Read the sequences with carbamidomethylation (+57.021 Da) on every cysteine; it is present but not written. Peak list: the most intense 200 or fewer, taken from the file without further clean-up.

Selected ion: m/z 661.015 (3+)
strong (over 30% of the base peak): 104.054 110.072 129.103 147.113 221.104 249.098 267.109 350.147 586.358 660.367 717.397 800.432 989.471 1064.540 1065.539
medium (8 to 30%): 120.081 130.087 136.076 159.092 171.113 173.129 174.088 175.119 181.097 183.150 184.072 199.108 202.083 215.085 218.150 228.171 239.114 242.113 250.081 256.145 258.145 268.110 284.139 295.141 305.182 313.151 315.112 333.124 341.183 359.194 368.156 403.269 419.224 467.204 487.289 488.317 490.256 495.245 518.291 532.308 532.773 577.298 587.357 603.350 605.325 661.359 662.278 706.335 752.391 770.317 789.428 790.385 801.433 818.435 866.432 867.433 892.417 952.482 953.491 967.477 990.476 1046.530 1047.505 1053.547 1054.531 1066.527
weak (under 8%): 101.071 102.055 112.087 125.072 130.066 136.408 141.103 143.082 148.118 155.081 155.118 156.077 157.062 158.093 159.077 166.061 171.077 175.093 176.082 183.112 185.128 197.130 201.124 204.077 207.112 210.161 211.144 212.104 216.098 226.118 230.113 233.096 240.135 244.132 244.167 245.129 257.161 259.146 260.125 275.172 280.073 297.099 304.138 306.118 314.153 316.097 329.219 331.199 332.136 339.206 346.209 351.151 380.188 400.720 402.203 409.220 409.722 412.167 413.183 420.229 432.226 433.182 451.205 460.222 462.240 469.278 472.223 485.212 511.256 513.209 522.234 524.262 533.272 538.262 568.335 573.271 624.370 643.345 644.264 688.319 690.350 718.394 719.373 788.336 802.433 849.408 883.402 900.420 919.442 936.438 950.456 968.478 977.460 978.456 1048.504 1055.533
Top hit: KVTSAVMTVPTNFSDKQK (very high)
Chemical formula: C86H145N23O28S; Calculated mass: 1980.0350 Da; Share of listed intensity explained: 38%; Bonds covered: 15 of 17; Source protein: Chaperone dnaK (NCU00692, Q7SHW2); Position in protein: 147-164; Protein's organism: Neurospora crassa; Residues whose order the peaks leave open: K1-V2, S4-A5
Ion assignments: 147.11 = y1+ +K, 275.17 = y2+ +Q, 403.27 = y3+ +K, 518.29 = y4+ +D, 605.33 = y5+ +S, 752.39 = y6+ +F, 866.43 = y7+ +N, 967.48 = y8+ +T, 1064.54 = y9+ +P, 532.77 = y9++, 228.17 = b2+ +KV, 329.22 = b3+ +T, 487.29 = b5+ +SA, 586.36 = b6+ +V, 717.40 = b7+ +M, 818.44 = b8+ +T, 409.72 = b8++, 129.10 = y1-H2O+, 130.09 = y1-NH3+, 257.16 = y2-H2O+, 258.15 = y2-NH3+, 849.41 = y7-NH3+, 950.46 = y8-NH3+, 1046.53 = y9-H2O+, 1047.51 = y9-NH3+, 524.26 = y9-NH3++, 210.16 = b2-H2O+, 211.14 = b2-NH3+, 469.28 = b5-H2O+, 800.43 = b8-H2O+, 400.72 = b8-H2O++, 242.11 = int. TSA-H2O, 260.13 = int. TSA, 295.14 = int. PTN-H2O, 313.15 = int. PTN, 359.19 = int. VTSA, 460.22 = int. PTNF, 662.28 = int. PTNFSD, 101.07 = Q immonium, 104.05 = M immonium, 120.08 = F immonium, 148.12 = y1+ isotope, 259.15 = y2-NH3+ isotope, 314.15 = int. PTN isotope, 533.27 = y9++ isotope, 587.36 = b6+ isotope, 718.39 = b7+ isotope, 801.43 = b8-H2O+ isotope, 802.43 = b8-H2O+ 2nd isotope, 867.43 = y7+ isotope, 968.48 = y8+ isotope, 1048.50 = y9-NH3+ isotope, 1065.54 = y9+ isotope

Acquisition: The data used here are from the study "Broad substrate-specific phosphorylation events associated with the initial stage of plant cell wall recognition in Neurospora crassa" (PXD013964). Source species: Neurospora crassa. Sample details: strain: FGSC 2489; genotype: wild type; medium: Vogel's salts, pre-grown on 2% sucrose; treatment: D-galacturonic acid + L-rhamnose; dose: 1 mM each; time: 2 minute. Cleavage enzyme: trypsin. These spectra were measured on Q Exactive.